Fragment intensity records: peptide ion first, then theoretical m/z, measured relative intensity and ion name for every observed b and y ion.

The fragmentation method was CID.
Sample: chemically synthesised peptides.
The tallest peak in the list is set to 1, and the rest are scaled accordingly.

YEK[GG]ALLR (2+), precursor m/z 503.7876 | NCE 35
  Peak: 175.119, Intensity: 0.130 (y1)
  Peak: 288.203, Intensity: 0.270 (y2)
  Peak: 293.113, Intensity: 0.270 (b2)
  Peak: 357.735, Intensity: 0.350 (y5(2+))
  Peak: 401.287, Intensity: 0.260 (y3)
  Peak: 422.256, Intensity: 0.080 (y6(2+))
  Peak: 472.324, Intensity: 0.820 (y4)
  Peak: 535.251, Intensity: 0.370 (b3)
  Peak: 606.288, Intensity: 0.090 (b4)
  Peak: 714.462, Intensity: 1.000 (y5)
  Peak: 719.372, Intensity: 0.130 (b5)
  Peak: 832.456, Intensity: 0.140 (b6)
  Peak: 843.505, Intensity: 0.080 (y6)

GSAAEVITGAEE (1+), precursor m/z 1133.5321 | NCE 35
  Peak: 506.209, Intensity: 0.077 (y5)
  Peak: 515.246, Intensity: 0.058 (b6)
  Peak: 619.293, Intensity: 0.269 (y6)
  Peak: 628.330, Intensity: 0.231 (b7)
  Peak: 718.362, Intensity: 0.077 (y7)
  Peak: 729.378, Intensity: 0.327 (b8)
  Peak: 786.399, Intensity: 0.289 (b9)
  Peak: 847.404, Intensity: 0.096 (y8)
  Peak: 857.436, Intensity: 0.865 (b10)
  Peak: 986.479, Intensity: 1.000 (b11)
  Peak: 989.479, Intensity: 0.019 (y10)

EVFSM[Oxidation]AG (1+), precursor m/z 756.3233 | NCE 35
  Peak: 294.112, Intensity: 0.110 (y3)
  Peak: 376.187, Intensity: 0.040 (b3)
  Peak: 381.144, Intensity: 0.230 (y4)
  Peak: 463.219, Intensity: 0.050 (b4)
  Peak: 528.212, Intensity: 0.630 (y5)
  Peak: 610.254, Intensity: 0.590 (b5)
  Peak: 627.281, Intensity: 0.010 (y6)
  Peak: 681.291, Intensity: 1.000 (b6)

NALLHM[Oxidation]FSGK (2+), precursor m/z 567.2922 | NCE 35
  Peak: 186.087, Intensity: 0.103 (b2)
  Peak: 204.134, Intensity: 0.052 (y2)
  Peak: 291.166, Intensity: 0.069 (y3)
  Peak: 299.171, Intensity: 0.621 (b3)
  Peak: 361.668, Intensity: 0.103 (y6(2+))
  Peak: 412.255, Intensity: 0.121 (b4)
  Peak: 418.210, Intensity: 0.086 (y7(2+))
  Peak: 438.235, Intensity: 0.121 (y4)
  Peak: 465.729, Intensity: 0.034 (b8(2+))
  Peak: 474.752, Intensity: 0.689 (y8(2+))
  Peak: 510.271, Intensity: 0.241 (y9(2+))
  Peak: 549.314, Intensity: 0.448 (b5)
  Peak: 585.270, Intensity: 0.241 (y5)
  Peak: 696.350, Intensity: 0.069 (b6)
  Peak: 722.329, Intensity: 1.000 (y6)
  Peak: 835.413, Intensity: 0.879 (y7)
  Peak: 843.418, Intensity: 0.086 (b7)
  Peak: 930.450, Intensity: 0.086 (b8)
  Peak: 948.497, Intensity: 0.259 (y8)
  Peak: 987.472, Intensity: 0.052 (b9)

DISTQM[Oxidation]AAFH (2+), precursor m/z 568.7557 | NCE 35
  Peak: 229.118, Intensity: 0.170 (b2)
  Peak: 303.145, Intensity: 0.060 (y2)
  Peak: 316.150, Intensity: 0.040 (b3)
  Peak: 360.660, Intensity: 0.040 (y6(2+))
  Peak: 374.182, Intensity: 0.100 (y3)
  Peak: 411.184, Intensity: 0.030 (y7(2+))
  Peak: 445.219, Intensity: 0.190 (y4)
  Peak: 454.700, Intensity: 1.000 (y8(2+))
  Peak: 511.242, Intensity: 0.030 (y9(2+))
  Peak: 545.257, Intensity: 0.030 (b5)
  Peak: 592.255, Intensity: 0.120 (y5)
  Peak: 692.292, Intensity: 0.040 (b6)
  Peak: 720.313, Intensity: 0.120 (y6)
  Peak: 763.329, Intensity: 0.070 (b7)
  Peak: 821.361, Intensity: 0.120 (y7)
  Peak: 834.366, Intensity: 0.060 (b8)
  Peak: 908.393, Intensity: 0.720 (y8)
  Peak: 981.435, Intensity: 0.030 (b9)

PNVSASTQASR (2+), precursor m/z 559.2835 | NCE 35
  Peak: 175.119, Intensity: 0.020 (y1)
  Peak: 212.103, Intensity: 0.360 (b2)
  Peak: 262.151, Intensity: 0.060 (y2)
  Peak: 311.171, Intensity: 0.280 (b3)
  Peak: 333.188, Intensity: 0.070 (y3)
  Peak: 398.203, Intensity: 0.090 (b4)
  Peak: 453.736, Intensity: 0.010 (y9(2+))
  Peak: 461.247, Intensity: 0.080 (y4)
  Peak: 469.241, Intensity: 0.090 (b5)
  Peak: 510.757, Intensity: 0.030 (y10(2+))
  Peak: 649.326, Intensity: 0.420 (y6)
  Peak: 657.320, Intensity: 0.020 (b7)
  Peak: 720.363, Intensity: 0.380 (y7)
  Peak: 785.379, Intensity: 0.050 (b8)
  Peak: 807.396, Intensity: 1.000 (y8)
  Peak: 856.416, Intensity: 0.030 (b9)
  Peak: 906.464, Intensity: 0.410 (y9)
  Peak: 943.448, Intensity: 0.030 (b10)
  Peak: 1020.507, Intensity: 0.070 (y10)

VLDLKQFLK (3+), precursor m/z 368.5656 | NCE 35
  Peak: 213.160, Intensity: 0.110 (b2)
  Peak: 328.187, Intensity: 0.170 (b3)
  Peak: 332.213, Intensity: 0.010 (y5(2+))
  Peak: 388.755, Intensity: 0.490 (y6(2+))
  Peak: 407.265, Intensity: 0.010 (y3)
  Peak: 446.269, Intensity: 1.000 (y7(2+))
  Peak: 502.811, Intensity: 0.510 (y8(2+))
  Peak: 535.324, Intensity: 0.020 (y4)

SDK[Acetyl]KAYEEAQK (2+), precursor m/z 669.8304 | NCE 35
  Peak: 275.171, Intensity: 0.010 (y2)
  Peak: 346.208, Intensity: 0.060 (y3)
  Peak: 373.172, Intensity: 0.140 (b3)
  Peak: 475.251, Intensity: 0.100 (y4)
  Peak: 483.748, Intensity: 0.020 (y8(2+))
  Peak: 501.267, Intensity: 0.020 (b4)
  Peak: 568.801, Intensity: 1.000 (y9(2+))
  Peak: 572.304, Intensity: 0.070 (b5)
  Peak: 604.294, Intensity: 0.080 (y5)
  Peak: 626.314, Intensity: 0.030 (y10(2+))
  Peak: 735.367, Intensity: 0.050 (b6)
  Peak: 767.357, Intensity: 0.200 (y6)
  Peak: 838.394, Intensity: 0.410 (y7)
  Peak: 864.410, Intensity: 0.070 (b7)
  Peak: 966.489, Intensity: 0.150 (y8)
  Peak: 993.452, Intensity: 0.040 (b8)
  Peak: 1064.490, Intensity: 0.040 (b9)
  Peak: 1192.548, Intensity: 0.050 (b10)

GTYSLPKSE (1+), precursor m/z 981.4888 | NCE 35
  Peak: 363.187, Intensity: 0.030 (y3)
  Peak: 460.240, Intensity: 1.000 (y4)
  Peak: 522.256, Intensity: 0.050 (b5)
  Peak: 573.324, Intensity: 0.090 (y5)
  Peak: 619.309, Intensity: 0.020 (b6)
  Peak: 660.356, Intensity: 0.110 (y6)
  Peak: 747.404, Intensity: 0.050 (b7)
  Peak: 823.420, Intensity: 0.080 (y7)
  Peak: 834.436, Intensity: 0.660 (b8)
  Peak: 924.467, Intensity: 0.010 (y8)